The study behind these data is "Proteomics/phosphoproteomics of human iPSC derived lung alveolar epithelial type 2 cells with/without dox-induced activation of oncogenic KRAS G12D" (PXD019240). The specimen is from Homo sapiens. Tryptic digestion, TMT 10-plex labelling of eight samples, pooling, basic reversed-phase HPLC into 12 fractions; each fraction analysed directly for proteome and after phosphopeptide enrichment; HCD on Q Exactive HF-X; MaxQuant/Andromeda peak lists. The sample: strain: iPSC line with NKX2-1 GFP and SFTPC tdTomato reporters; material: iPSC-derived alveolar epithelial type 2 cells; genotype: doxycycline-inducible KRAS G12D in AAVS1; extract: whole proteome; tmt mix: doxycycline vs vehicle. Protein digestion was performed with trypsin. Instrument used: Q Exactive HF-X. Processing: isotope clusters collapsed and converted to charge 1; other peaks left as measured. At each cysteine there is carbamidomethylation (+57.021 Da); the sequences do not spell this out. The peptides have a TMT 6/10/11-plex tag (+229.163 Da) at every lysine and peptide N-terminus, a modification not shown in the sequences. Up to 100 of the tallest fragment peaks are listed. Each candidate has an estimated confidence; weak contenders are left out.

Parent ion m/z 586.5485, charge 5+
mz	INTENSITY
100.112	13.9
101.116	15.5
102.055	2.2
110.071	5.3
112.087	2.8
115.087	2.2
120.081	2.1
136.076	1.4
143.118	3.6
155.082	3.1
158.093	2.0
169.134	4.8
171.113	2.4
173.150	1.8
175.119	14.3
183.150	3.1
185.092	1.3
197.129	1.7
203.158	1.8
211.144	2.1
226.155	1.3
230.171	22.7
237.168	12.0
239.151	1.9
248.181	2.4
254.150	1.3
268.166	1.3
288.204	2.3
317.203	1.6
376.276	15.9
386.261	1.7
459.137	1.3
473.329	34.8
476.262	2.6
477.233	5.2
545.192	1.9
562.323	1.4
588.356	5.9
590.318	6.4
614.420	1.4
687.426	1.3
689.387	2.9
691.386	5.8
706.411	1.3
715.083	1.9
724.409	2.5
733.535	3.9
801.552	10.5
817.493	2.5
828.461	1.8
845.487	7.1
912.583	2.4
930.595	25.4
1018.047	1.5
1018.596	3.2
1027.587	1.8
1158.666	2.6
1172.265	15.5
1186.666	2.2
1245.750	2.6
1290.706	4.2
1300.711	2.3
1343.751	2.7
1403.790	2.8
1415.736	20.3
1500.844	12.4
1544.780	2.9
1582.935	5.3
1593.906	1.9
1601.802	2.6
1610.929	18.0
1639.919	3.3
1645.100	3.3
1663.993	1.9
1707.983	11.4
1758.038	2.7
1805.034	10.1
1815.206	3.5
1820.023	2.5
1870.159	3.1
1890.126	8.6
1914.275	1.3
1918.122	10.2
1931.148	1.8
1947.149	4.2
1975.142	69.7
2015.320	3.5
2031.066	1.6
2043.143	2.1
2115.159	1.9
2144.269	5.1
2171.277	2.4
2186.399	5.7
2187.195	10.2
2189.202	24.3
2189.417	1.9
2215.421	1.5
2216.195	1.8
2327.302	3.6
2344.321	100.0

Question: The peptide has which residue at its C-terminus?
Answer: K, lysine.

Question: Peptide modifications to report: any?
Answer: Nope.

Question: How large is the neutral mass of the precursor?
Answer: The expression (m/z − 1.00728) × 5 evaluates to 2927.706 Da.

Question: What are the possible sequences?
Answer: SQSKEPERPLPPLGPVAVDPK
Assignment confidence: 0.99
Other contenders: n/a

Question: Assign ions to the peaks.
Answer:
- Imm-E, 102.055
- Imm-R-NH3, 112.087
- tag ion, 230.171
- y2++, 237.168
- int(GPV), 254.150
- int(PLG), 268.166
- b1+, 317.203
- y1+, 376.276
- y2+, 473.329
- y3+, 588.356
- y4+, 687.426
- b11-H2O++, 845.487
- b5+, 1018.596
- b15-H2O++, 1027.587
- a10+, 1582.935
- b10-NH3+, 1593.906
- b10+, 1610.929
- b11+, 1707.983
- b12+, 1805.034
- a13+, 1890.126
- b13+, 1918.122
- a14+, 1947.149
- b14+, 1975.142
- b16+, 2171.277

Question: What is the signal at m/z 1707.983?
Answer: The ion b11+ accounts for m/z 1707.983: the first 11 residues (SQSKEPERPLP), charge 1+.

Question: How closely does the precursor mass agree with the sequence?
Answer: The calculated value is m/z 586.5483, and the resulting error is +0.3 ppm.

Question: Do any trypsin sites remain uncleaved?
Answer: 1, C-terminal to K4.